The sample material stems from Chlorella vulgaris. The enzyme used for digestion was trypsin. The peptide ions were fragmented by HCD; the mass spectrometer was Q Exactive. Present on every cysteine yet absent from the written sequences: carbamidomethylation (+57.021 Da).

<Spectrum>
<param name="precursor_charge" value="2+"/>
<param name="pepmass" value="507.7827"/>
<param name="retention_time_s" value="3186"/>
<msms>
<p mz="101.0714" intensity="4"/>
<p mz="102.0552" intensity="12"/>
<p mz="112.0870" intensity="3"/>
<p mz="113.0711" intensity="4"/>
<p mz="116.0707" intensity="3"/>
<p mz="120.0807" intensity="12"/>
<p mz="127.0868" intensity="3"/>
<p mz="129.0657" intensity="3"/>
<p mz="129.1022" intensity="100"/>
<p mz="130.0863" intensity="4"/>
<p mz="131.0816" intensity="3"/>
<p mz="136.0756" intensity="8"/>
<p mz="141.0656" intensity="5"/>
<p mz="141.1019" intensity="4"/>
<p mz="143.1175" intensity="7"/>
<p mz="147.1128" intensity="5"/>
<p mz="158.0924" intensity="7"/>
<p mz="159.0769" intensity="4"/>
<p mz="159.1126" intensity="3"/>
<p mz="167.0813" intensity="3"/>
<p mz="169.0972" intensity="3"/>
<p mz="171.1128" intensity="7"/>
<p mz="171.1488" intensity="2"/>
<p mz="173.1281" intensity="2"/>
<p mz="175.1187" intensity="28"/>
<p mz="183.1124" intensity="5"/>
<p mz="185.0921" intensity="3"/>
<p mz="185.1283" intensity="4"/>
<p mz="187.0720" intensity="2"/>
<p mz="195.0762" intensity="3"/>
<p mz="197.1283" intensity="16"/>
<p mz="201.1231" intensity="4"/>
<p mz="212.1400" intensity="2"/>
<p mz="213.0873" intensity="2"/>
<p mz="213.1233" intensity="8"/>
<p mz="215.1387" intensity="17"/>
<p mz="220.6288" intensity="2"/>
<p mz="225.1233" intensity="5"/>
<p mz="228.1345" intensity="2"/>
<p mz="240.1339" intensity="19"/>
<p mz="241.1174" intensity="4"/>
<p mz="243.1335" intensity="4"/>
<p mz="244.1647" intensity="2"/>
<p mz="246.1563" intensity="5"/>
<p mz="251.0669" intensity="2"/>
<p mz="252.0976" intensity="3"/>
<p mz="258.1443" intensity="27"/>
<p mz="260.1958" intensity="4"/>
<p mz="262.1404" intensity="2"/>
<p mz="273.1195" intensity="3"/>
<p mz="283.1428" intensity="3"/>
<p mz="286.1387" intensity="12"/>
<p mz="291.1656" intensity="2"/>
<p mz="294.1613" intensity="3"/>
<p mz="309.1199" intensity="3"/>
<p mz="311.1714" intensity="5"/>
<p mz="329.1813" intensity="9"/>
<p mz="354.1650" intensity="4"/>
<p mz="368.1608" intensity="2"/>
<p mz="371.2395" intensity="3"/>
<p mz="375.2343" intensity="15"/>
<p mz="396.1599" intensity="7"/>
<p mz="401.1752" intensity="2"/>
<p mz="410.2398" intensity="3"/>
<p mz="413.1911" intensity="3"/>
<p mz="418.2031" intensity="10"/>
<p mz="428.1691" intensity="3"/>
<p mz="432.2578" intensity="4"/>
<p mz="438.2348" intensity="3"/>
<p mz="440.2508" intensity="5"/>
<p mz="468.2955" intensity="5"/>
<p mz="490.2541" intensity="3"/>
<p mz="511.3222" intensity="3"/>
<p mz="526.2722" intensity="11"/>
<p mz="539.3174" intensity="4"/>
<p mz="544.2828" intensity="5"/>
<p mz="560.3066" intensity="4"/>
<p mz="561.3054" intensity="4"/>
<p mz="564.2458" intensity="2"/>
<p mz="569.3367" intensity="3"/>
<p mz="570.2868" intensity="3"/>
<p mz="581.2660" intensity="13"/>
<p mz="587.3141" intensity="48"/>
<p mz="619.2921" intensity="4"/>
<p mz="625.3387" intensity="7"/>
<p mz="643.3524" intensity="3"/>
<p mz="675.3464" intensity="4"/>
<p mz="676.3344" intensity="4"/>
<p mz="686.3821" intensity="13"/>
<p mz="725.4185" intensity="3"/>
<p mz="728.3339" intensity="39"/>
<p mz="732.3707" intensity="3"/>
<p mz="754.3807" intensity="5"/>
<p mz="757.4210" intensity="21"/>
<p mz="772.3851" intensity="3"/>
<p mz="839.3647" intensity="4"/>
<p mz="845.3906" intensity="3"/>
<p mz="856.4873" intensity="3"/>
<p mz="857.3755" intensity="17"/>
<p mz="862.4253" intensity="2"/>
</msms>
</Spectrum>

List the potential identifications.
GTVAVPDSLR
How sure: 0.99
Next best: n/a

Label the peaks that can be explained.
587.3141: y_5 | 175.1187: y_1 | 258.1443: b_3 | 757.4210: y_7 | 240.1339: b_3-H2O | 375.2343: y_3 | 686.3821: y_6 | 329.1813: b_4 | 158.0924: y_1-NH3 | 311.1714: b_4-H2O | 141.0656: b_2-H2O | 159.0769: b_2 | 856.4873: y_8 | 294.1613: y_5 2+ | 570.2868: y_5-NH3 | 410.2398: b_5-H2O | 131.0816: a_2 | 112.0870: imm(R-NH3)

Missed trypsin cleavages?
Missed sites: 0.

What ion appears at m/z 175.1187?
That's y_1 at m/z 175.1187, in other words the last residue (R), charge 1+.

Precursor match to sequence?
The calculated value is m/z 507.7826, and the resulting error is +0.3 ppm.

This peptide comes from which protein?
Lipoxygenase (D9Q98_005627, A0A9D4TMF6), residues 99 to 108 (other genes whose proteins hold it: 1).